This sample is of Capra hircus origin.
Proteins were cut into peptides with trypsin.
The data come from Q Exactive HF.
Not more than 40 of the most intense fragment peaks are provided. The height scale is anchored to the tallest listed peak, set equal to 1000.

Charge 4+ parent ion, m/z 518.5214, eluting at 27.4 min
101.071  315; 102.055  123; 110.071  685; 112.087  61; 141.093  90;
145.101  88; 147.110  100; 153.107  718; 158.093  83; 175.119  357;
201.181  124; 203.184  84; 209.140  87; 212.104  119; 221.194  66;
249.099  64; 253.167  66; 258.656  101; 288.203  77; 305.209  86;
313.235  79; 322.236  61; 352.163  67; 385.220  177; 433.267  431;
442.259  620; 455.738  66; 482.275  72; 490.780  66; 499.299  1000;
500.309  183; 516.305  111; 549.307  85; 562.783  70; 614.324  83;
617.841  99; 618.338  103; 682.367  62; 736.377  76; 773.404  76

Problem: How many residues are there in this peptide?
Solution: It has 14 residues.

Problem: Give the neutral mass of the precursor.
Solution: The value is 2070.056 Da, the product of (m/z − 1.00728) and 4.

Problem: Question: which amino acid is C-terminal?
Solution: R, that is, arginine.

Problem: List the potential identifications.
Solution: [+304.2054]-QM[+15.9949]QEHVDLRDPNIR
Confidence: 98%

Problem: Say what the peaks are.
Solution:
101.07 → Q immonium
102.06 → E immonium
110.07 → H immonium
112.09 → R-17 immonium
158.09 → y1-17
175.12 → y1
212.10 → int PN
288.20 → y2
352.16 → int HVD
385.22 → y3-17
433.27 → b1
442.26 → y7^2
482.28 → y4-17
499.30 → y4
516.31 → b2-64
549.31 → y9^2
614.32 → y5
617.84 → y10^2
618.34 → y10^2 iso1